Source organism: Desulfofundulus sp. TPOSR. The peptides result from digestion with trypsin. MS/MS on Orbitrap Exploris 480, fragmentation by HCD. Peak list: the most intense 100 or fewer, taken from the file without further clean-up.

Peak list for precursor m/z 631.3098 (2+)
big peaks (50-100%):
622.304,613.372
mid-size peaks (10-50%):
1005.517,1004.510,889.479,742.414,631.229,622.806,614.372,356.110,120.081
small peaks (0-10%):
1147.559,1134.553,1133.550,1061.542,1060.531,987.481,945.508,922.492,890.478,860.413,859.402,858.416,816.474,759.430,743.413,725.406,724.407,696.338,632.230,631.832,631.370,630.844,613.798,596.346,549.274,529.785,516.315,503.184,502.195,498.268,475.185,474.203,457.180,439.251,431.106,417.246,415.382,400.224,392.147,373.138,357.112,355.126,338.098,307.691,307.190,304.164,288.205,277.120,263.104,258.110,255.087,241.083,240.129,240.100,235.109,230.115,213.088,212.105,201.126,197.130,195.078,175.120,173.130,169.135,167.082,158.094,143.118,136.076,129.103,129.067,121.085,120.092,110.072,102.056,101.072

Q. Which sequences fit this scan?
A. QEDFEPVLER
Probability correct: 99%

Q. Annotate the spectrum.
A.
| m/z | ion |
|---|---|
| 101.072 | a1 |
| 102.056 | imm(E) |
| 120.081 | imm(F) |
| 121.085 | imm(F) isotope |
| 158.094 | y1-NH3 |
| 169.135 | internal-PV-CO |
| 175.120 | y1 |
| 197.130 | internal-PV |
| 230.115 | a2 |
| 235.109 | internal-DF-CO |
| 240.100 | b2-H2O |
| 241.083 | b2-NH3 |
| 258.110 | b2 |
| 263.104 | internal-DF |
| 277.120 | internal-FE |
| 304.164 | y2 |
| 307.190 | y5^2 |
| 307.691 | y5^2 isotope |
| 355.126 | b3-H2O |
| 356.110 | b3-NH3 |
| 357.112 | b3-NH3 isotope |
| 373.138 | b3 |
| 392.147 | internal-EDF |
| 400.224 | y3-NH3 |
| 417.246 | y3 |
| 502.195 | b4-H2O |
| 503.184 | b4-NH3 |
| 516.315 | y4 |
| 596.346 | y5-NH3 |
| 613.372 | y5 |
| 614.372 | y5 isotope |
| 622.304 | parent-H2O^2 |
| 622.806 | parent-H2O^2 isotope |
| 724.407 | y6-H2O |
| 725.406 | y6-H2O isotope |
| 742.414 | y6 |
| 743.413 | y6 isotope |
| 889.479 | y7 |
| 890.478 | y7 isotope |
| 987.481 | y8-NH3 |
| 1004.510 | y8 |
| 1005.517 | y8 isotope |
| 1133.550 | y9 |
| 1134.553 | y9 isotope |

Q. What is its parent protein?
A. CO-methylating acetyl-CoA synthase (cdhC, A0A6N7IV95, Desulfofundulus thermobenzoicus), residues 394 to 403 (other genes whose proteins hold it: 2).